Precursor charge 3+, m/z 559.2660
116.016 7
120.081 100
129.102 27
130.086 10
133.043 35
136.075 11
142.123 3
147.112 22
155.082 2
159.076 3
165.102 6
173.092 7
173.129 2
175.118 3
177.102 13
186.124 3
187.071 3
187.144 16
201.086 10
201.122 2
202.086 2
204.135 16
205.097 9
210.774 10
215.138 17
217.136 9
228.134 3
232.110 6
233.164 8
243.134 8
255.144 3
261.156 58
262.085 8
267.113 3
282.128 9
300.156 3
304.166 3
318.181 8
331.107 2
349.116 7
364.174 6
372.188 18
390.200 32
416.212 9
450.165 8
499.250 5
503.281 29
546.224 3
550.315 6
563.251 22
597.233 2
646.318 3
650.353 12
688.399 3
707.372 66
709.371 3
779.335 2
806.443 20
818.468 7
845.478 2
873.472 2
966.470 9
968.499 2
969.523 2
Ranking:
  ITSNM(ox)FC(cam)VGFLEGGK (60%)
  ITNSM(ox)FC(cam)VGFLEGGK (40%)
More than one sequence is compatible with the scan.
Peak assignments for the leading candidate: 147.112 is y1; 204.135 is y2; 261.156 is y3; 390.200 is y4; 503.281 is y5; 650.353 is y6; 707.372 is y7; 806.443 is y8; 966.470 is y9; 215.138 is b2; 416.212 is b4; 563.251 is b5; 129.102 is y1-18; 130.086 is y1-17; 186.124 is y2-18; 372.188 is y4-18; 499.250 is b5-64; 546.224 is b5-17; 646.318 is b6-64; 187.144 is a2; 159.076 is internal EG-28; 177.102 is internal GF-28; 187.071 is internal EG; 205.097 is internal GF; 243.134 is internal LE; 262.085 is internal NM(ox); 300.156 is internal LEG; 304.166 is internal VGF; 318.181 is internal GFL; 331.107 is internal SNM(ox)-18; 349.116 is internal SNM(ox); 450.165 is internal TSNM(ox); 120.081 is immonium F; 133.043 is immonium C(cam)

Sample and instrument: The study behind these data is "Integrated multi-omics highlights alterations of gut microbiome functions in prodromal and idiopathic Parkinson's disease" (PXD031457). Recorded for this sample: organism: human gut metagenome; material: feces; clinical group: idiopathic REM sleep behaviour disorder. Protein digestion was performed with trypsin. The mass spectrometer used for acquisition was Q Exactive HF.